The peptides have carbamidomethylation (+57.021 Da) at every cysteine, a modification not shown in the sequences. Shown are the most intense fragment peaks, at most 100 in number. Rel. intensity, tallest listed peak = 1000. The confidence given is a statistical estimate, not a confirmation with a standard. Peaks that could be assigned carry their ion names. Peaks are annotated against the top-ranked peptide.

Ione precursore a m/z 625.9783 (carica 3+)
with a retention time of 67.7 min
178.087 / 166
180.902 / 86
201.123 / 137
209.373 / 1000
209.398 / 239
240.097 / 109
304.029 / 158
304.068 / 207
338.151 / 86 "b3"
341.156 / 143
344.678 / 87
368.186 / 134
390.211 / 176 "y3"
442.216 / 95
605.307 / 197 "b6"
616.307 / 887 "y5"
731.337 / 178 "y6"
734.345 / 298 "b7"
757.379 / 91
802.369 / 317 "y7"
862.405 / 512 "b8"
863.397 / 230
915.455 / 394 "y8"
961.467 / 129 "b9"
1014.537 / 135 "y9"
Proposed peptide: AHEGPLEQVLADPEGWK (prob. 0.99)
Modified residues: none | Monoisotopic mass: 1874.9163 Da | Protein match: Uncharacterized protein (TGME49_275650, S8GTL7) | Location: 381-397 | Species: Toxoplasma gondii | Order not fixed by the main ion series: A1-E3, G4-L6, P13-E14, G15-K17

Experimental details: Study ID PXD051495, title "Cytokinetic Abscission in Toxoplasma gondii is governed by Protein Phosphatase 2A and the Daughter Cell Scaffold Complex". Species sampled: Toxoplasma gondii. The study characterizes a predicted protein phosphatase 2A complex (PP2A-2) and Daughter Cell Scaffold proteins needed for cytokinetic abscission in Toxoplasma gondii tachyzoites. Co-immunoprecipitation of epitope-tagged PP2A-A2 (myc) and PP2A-C2 (Ty) from conditional knockdown strains, with the parental DiCre strain as control, was analysed by mass spectrometry to find interacting partners, in one biological replicate; the soluble input fraction was also analysed. Cleaved with trypsin. The data come from Q Exactive HF.